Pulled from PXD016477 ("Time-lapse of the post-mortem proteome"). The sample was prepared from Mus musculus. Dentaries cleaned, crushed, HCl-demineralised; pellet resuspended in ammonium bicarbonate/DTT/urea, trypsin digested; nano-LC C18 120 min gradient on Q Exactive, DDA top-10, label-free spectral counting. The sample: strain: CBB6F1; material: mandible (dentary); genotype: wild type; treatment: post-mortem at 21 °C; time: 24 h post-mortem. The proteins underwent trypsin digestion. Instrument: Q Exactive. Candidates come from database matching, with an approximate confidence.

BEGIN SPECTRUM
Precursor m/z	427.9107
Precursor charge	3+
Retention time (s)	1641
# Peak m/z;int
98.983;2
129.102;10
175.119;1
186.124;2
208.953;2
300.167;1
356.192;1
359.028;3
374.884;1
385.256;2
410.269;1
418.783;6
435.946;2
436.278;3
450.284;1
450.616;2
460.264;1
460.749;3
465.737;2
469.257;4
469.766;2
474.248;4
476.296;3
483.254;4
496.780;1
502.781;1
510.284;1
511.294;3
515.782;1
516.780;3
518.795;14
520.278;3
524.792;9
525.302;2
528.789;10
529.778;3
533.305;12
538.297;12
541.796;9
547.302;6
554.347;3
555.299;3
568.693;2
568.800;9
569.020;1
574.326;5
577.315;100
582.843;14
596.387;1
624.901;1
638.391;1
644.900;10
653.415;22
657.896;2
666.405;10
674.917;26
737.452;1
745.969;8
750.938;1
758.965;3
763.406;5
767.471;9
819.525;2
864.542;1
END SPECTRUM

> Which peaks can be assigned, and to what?
ion	m/z
y7	763.41
y8²⁺ +R	460.26
y9²⁺ +H	528.79
y10²⁺ +P	577.32
b8²⁺	496.78
b9²⁺ +T	547.30
y9-NH3²⁺	520.28
y10-NH3²⁺	568.80
b9-H2O²⁺	538.30
internal YRPG	474.25

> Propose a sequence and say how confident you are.
KPHRYRPGTVA (confidence 99%)

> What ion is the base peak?
The signal at m/z 577.315 is annotated y10²⁺: the last 10 residues (PHRYRPGTVA), charge 2+.

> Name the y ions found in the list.
y7, y8, y9 and y10.

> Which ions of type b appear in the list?
b8 and b9.